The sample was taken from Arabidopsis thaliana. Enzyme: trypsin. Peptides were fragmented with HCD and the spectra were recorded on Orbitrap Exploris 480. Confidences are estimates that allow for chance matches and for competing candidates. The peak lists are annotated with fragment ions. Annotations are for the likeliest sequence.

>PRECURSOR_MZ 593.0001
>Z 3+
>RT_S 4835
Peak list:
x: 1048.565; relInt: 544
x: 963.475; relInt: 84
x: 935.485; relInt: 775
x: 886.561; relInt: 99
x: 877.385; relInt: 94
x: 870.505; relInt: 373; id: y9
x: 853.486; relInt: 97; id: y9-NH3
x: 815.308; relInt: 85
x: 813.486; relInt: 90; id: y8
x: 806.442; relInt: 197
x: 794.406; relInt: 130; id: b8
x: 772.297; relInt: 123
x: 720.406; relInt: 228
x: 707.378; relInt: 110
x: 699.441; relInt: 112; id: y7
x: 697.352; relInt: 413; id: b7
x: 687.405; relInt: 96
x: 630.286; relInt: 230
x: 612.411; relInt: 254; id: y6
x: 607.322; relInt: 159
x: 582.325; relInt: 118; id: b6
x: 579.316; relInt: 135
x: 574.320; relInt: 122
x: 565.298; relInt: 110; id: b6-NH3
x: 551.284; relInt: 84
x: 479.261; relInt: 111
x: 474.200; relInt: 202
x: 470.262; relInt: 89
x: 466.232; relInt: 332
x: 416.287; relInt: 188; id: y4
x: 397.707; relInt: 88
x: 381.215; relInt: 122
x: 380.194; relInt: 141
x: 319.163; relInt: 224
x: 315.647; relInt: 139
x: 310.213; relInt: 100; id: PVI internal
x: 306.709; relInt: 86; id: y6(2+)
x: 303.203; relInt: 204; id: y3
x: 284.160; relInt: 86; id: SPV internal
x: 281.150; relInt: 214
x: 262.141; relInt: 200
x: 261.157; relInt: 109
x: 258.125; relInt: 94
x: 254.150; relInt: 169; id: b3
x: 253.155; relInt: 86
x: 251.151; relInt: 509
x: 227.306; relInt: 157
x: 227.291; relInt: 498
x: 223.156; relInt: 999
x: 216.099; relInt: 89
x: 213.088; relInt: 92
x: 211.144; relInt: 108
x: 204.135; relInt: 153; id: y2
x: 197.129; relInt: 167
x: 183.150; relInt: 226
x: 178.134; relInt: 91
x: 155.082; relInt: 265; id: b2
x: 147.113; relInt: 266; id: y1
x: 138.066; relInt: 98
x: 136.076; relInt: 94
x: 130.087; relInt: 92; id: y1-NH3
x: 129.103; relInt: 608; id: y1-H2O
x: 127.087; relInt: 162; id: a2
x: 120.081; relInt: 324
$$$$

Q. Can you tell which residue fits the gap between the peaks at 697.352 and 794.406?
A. Gap: 97.054 | Match: proline (P) | Residue mass: 97.053

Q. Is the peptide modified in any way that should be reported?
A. No modification to report.

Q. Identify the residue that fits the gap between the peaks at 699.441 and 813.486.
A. Difference 114.045, in line with asparagine (N) (residue mass 114.043).

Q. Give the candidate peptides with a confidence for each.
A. GPVTNIDPIGNSPVIVGK - 0.99

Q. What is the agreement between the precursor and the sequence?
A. The mass error is +0.2 ppm, as the calculated m/z is 593.0000.

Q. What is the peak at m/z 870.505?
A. mz=870.505; ion=y9; description=the last 9 residues (GNSPVIVGK), charge 1+

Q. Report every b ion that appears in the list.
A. b2, b3, b6, b7 and b8.